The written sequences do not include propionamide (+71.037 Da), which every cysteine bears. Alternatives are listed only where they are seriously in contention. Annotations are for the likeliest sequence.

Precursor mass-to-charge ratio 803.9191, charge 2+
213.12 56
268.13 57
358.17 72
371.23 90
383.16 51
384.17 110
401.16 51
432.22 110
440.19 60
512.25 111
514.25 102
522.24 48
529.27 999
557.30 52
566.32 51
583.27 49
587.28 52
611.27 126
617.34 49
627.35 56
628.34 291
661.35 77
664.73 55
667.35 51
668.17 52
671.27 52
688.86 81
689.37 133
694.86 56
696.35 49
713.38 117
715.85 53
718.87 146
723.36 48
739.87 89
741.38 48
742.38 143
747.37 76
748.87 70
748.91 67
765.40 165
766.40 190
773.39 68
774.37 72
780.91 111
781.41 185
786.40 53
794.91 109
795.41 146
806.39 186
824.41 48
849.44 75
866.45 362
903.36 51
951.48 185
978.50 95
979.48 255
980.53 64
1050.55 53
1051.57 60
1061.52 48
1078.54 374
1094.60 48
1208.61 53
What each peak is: no ion series assigned
Interpretation: unassigned
Precursor neutral mass: 1605.824 Da

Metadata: Taxon: Homo sapiens. Pathological Tau was isolated from post-mortem brains of people with different tauopathies (Alzheimer disease, familial AD, chronic traumatic encephalopathy, corticobasal degeneration, Pick's disease, progressive supranuclear palsy, dementia with Lewy bodies) and healthy controls to map disease-specific post-translational modifications. This subset holds data-dependent acquisition runs of sarkosyl-insoluble Tau fractions from Alzheimer disease and chronic traumatic encephalopathy cases. The sample: material: cerebral cortex; clinical group: chronic traumatic encephalopathy; extract: sarkosyl-insoluble fraction. Digestion enzyme: trypsin. MS instrument: timsTOF Pro.